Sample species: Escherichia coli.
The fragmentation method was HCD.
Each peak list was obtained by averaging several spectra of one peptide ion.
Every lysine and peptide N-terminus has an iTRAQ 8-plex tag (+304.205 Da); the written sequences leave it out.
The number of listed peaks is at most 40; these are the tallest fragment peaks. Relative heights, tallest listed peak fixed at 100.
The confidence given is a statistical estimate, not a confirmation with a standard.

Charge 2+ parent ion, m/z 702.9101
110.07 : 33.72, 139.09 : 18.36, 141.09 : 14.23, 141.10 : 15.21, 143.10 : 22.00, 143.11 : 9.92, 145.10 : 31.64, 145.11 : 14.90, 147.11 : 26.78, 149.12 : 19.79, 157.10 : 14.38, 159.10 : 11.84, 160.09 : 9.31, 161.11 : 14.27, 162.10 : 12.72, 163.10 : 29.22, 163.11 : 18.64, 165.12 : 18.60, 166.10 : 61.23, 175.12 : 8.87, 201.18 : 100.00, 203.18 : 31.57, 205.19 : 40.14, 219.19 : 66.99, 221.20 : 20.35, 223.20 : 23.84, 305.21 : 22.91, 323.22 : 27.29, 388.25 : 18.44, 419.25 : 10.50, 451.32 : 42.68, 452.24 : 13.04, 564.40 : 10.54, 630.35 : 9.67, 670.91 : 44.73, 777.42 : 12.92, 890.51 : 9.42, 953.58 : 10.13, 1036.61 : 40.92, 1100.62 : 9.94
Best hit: M[Oxidation]GANFLK, 85%
Modifications: oxidation on M1
Formula: C49[13C]14H105N15[15N]2O16S
Monoisotopic mass: 1403.8056 Da
From protein: Elongation factor G (fusA, P0A6M8)
Order not fixed by the main ion series: G2-F5
Peak annotations: 670.91 -> precursor-CH4SO++; 451.32 -> y1+; 305.21 -> cleaved tag; 452.24 -> b1+; 777.42 -> b5-CH4SO+; 564.40 -> y2+; 953.58 -> y6+; 630.35 -> b4-CH4SO+; 890.51 -> b6-CH4SO+